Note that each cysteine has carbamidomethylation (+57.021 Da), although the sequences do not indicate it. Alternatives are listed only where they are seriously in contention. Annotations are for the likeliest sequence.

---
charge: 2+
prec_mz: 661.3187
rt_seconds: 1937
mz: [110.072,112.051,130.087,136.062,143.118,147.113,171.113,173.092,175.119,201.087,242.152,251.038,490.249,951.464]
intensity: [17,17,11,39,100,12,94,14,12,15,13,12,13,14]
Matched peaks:
| m/z | ion |
|---|---|
| 147.11 | y1 |
| 490.25 | y4 |
| 951.46 | y9 |
| 171.11 | b2 |
| 242.15 | b3 |
| 130.09 | y1-NH3 |
| 143.12 | a2 |
| 173.09 | internal-AE-CO |
| 201.09 | internal-AE |
Possible identities: {"AVAESGM(+15.99)GIVEDK": "highly likely, 90%"}
Calculated monoisotopic mass: 1320.6231 Da
Mass error: -0.2 ppm
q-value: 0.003
Order not fixed by the main ion series: A1-V2, S5-I9, V10-D12

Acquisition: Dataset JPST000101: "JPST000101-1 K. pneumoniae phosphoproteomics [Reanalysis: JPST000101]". The material is from Klebsiella pneumoniae. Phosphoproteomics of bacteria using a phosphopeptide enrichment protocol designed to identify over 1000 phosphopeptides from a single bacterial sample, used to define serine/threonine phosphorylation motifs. The proteins had been digested by trypsin. Instrument of acquisition: TripleTOF 5600.